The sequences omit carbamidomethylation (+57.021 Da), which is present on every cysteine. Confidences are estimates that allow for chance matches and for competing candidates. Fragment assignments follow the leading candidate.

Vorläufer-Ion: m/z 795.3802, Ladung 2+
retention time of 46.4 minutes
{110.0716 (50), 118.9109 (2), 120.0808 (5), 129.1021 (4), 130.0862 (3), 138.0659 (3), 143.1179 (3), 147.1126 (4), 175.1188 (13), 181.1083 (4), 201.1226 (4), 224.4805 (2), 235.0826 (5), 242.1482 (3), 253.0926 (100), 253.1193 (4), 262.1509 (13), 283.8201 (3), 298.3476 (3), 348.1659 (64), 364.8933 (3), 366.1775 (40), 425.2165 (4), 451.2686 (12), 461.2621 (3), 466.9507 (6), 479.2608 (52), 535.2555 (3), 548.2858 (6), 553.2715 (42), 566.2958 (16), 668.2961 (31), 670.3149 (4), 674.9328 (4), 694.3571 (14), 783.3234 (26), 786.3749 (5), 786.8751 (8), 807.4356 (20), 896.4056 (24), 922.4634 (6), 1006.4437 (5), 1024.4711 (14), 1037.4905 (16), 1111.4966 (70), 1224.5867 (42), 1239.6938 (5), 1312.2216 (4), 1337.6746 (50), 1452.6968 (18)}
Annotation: 253.09 -> b2 | 1111.50 -> y9 | 348.17 -> b3-H2O | 479.26 -> b4 | 110.07 -> immonium H | 1337.67 -> y11 | 553.27 -> y4 | 1224.59 -> y10 | 366.18 -> b3 | 668.30 -> y5 | 783.32 -> y6 | 896.41 -> y7 | 807.44 -> b7 | 1452.70 -> y12 | 566.30 -> b5 | 1037.49 -> b9 | 694.36 -> b6 | 1024.47 -> y8 | 175.12 -> y1 | 262.15 -> y2 | 451.27 -> a4 | 786.88 -> parent-NH3++ | 922.46 -> b8 | 548.29 -> b5-H2O | 235.08 -> b2-H2O | 786.37 -> parent-H2O++ | 201.12 -> int LS | 425.22 -> y3 | 535.26 -> y4-H2O | 242.15 -> int QL
Call: HDLLSQLDDQYSR - 99%
Modifications: none
Elemental formula: C67H104N20O25
Mass error: -1.4 ppm
Share of listed intensity explained: 91%
Protein match: Signal transducer and activator of transcription 1-alpha/beta (STAT1, P42224)
Position in protein: 58-70
Order taken from the database: none

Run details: The specimen is from Homo sapiens. Fragmentation type: HCD.